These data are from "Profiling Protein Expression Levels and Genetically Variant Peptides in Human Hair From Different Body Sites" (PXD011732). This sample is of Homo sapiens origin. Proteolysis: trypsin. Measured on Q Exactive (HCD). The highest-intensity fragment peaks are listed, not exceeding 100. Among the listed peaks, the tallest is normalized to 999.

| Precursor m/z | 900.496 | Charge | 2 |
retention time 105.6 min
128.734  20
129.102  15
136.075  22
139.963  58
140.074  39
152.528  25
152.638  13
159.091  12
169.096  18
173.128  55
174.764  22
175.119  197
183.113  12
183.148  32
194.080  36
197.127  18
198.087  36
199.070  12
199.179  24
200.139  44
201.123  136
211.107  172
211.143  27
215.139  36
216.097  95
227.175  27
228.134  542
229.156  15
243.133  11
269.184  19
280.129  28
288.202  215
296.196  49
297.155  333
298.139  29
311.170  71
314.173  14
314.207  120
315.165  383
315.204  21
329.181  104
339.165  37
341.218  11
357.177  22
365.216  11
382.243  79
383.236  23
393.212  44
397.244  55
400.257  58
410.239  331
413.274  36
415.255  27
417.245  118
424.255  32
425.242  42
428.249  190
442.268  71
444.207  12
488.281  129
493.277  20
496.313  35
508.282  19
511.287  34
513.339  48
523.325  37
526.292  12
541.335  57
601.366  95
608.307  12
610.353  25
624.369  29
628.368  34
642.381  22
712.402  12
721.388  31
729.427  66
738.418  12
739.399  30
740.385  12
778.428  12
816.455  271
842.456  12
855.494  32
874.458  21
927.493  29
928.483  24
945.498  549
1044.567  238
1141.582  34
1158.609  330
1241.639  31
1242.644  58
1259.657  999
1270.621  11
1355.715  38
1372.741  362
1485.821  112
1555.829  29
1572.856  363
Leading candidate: VQSLITNVESQLAEIR
Estimated confidence: 0.99
Other candidates: n/a
PTMs: none
Theoretical neutral mass: 1798.9789 Da
Bond coverage: 14 of 15
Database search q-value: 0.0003
Peak annotations: y1 175.119, y2 288.202, y3 417.245, y4 488.281, y5 601.366, y6 729.427, y7 816.455, y8 945.498, y9 1044.567, y10 1158.609, y11 1259.657, y12 1372.741, y13 1485.821, y14 1572.856, b2 228.134, b3 315.165, b4 428.249, b5 541.335, b6 642.381, b8 855.494, y6-NH3 712.402, y8-H2O 927.493, y10-NH3 1141.582, y11-H2O 1241.639, y12-NH3 1355.715, y14-NH3 1555.829, y15-NH3++ 842.456, b2-NH3 211.107, b3-H2O 297.155, b3-NH3 298.139, b4-H2O 410.239, b5-H2O 523.325, b6-H2O 624.369, b7-H2O 738.418, b7-NH3 739.399, a2 200.139, a4 400.257, a5 513.339, SL-CO internal 173.128, SL-H2O internal 183.113, IT-H2O internal 197.127, QS-H2O internal 198.087, LI-CO internal 199.179, SL internal 201.123, IT internal 215.139, QS internal 216.097, LI internal 227.175, EI internal 243.133, SLI-H2O internal 296.196, QSL-H2O internal 311.170, SLI internal 314.207, QSL internal 329.181, SLIT internal 415.255, QSLI internal 442.268, TNVE internal 444.207